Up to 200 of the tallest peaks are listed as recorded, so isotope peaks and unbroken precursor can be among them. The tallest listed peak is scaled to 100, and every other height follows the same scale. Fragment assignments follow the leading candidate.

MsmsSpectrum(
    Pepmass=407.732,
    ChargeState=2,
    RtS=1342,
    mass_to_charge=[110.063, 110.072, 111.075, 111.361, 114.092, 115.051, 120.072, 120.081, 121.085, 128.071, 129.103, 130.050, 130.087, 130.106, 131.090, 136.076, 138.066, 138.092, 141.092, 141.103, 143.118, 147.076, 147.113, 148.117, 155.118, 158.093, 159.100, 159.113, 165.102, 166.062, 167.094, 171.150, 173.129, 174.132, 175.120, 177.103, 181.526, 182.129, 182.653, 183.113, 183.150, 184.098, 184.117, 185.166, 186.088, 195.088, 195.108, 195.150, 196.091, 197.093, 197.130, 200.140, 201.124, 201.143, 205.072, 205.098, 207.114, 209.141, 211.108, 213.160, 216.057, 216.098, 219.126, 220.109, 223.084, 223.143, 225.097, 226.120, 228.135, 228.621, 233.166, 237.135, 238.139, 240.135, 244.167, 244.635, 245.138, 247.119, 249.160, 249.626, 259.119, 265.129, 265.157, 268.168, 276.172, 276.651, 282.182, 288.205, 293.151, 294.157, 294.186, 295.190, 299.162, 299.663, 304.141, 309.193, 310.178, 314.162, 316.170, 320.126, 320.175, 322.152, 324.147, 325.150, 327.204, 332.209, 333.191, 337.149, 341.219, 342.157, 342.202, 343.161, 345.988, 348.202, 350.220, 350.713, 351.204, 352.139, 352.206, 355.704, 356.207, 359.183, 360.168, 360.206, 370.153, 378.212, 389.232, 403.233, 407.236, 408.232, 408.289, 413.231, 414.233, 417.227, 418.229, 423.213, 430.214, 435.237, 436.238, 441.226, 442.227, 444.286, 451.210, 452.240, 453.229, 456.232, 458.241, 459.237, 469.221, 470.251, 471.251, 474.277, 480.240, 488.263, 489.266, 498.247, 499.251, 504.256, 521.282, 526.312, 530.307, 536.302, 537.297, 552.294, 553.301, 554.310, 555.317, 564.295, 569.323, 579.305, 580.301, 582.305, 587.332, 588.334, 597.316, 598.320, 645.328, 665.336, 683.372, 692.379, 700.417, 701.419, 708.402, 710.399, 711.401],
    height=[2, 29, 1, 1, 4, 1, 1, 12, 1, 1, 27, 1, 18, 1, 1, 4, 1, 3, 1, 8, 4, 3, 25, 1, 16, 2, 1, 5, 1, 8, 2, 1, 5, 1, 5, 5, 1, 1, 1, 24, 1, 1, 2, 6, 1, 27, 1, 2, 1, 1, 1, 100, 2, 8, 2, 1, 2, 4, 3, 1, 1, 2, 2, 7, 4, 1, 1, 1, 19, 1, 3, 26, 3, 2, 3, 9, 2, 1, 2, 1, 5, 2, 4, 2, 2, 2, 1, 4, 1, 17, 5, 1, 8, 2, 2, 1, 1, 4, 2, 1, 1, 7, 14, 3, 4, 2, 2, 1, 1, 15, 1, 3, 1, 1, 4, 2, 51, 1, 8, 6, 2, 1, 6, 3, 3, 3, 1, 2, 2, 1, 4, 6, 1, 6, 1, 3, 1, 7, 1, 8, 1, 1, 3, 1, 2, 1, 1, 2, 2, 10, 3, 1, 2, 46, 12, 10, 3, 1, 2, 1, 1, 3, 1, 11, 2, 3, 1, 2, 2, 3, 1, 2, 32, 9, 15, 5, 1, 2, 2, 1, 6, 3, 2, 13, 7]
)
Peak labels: imm. H at 110.072; imm. H M+1 at 111.075; imm. F at 120.081; imm. F M+1 at 121.085; y1-H2O at 129.103; y1-NH3 at 130.087; y1-H2O M+1 at 130.106; y1-NH3 M+1 at 131.090; y1 at 147.113; y1 M+1 at 148.117; internal HG-CO at 167.094; internal GF-CO at 177.103; internal LV-CO at 185.166; internal HG at 195.088; internal HG M+1 at 196.091; a2 at 200.140; a2 M+1 at 201.143; internal GF at 205.098; internal VH-CO at 209.141; b2-NH3 at 211.108; internal LV at 213.160; b2 at 228.135; internal VH at 237.135; internal VH M+1 at 238.139; y4^2+ at 244.635; y4^2+ M+1 at 245.138; y2-H2O at 276.172; internal VHG at 294.157; b3-H2O at 309.193; b3-NH3 at 310.178; b3 at 327.204; y3-H2O at 333.191; internal HGF at 342.157; y6-NH3^2+ at 342.202; internal HGF M+1 at 343.161; internal LVH at 350.220; y6^2+ at 350.713; y3 at 351.204; y3 M+1 at 352.206; internal VHGF at 441.226; internal VHGF M+1 at 442.227; y4-H2O at 470.251; y4-H2O M+1 at 471.251; y4 at 488.263; y4 M+1 at 489.266; b5-NH3 at 504.256; b5 at 521.282; y5 at 587.332; y5 M+1 at 588.334; y6 at 700.417; y6 M+1 at 701.419
Best hit: NLVHGFK
Match confidence: 99%
Could also be: n/a
Modified residues: none | Chemical formula: C38H59N11O9 | Calculated mass: 813.4497 Da | Measured neutral mass: 813.449 Da | Order taken from the database: none

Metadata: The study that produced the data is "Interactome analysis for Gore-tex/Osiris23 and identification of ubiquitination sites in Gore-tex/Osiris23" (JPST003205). The sample was taken from Drosophila melanogaster. Recorded for this sample: strain: Schneider 2 (S2) cells; material: cultured cells; medium: Sf-900II serum-free medium. Digestion of the proteins employed trypsin.